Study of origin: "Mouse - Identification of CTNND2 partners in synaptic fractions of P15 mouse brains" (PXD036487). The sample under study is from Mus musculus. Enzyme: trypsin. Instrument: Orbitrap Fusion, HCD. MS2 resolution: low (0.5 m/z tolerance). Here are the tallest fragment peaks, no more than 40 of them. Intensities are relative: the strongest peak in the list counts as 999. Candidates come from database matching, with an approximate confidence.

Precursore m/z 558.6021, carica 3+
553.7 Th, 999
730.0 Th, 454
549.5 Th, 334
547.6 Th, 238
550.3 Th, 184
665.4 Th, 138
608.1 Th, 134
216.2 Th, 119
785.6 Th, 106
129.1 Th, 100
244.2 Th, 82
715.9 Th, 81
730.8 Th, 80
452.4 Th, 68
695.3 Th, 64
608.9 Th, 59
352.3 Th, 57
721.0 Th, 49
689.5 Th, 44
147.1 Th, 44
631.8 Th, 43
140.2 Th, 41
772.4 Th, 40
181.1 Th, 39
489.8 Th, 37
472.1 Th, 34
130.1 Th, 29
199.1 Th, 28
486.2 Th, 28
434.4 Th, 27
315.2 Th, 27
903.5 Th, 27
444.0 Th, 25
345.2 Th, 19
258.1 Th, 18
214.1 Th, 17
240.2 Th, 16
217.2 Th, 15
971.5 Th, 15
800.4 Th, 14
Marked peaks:
y(1) 147.1
y(2) 244.2
y(7)++ 434.4
y(10)++ 608.1
y(11)++ 665.4
y(12)++ 730.0
b(2) 216.2
b(3) 345.2
b(12)++ 715.9
y(1)-H2O 129.1
y(8)-H2O++ 489.8
y(12)-H2O++ 721.0
b(2)-NH3 199.1
Potential peptides:
- SQEDMSEPVRRDPK: 0.99
Modified residues: none; Chemical formula: C67H112N22O26S; Calculated mass: 1672.7839 Da; Error: +0.4 ppm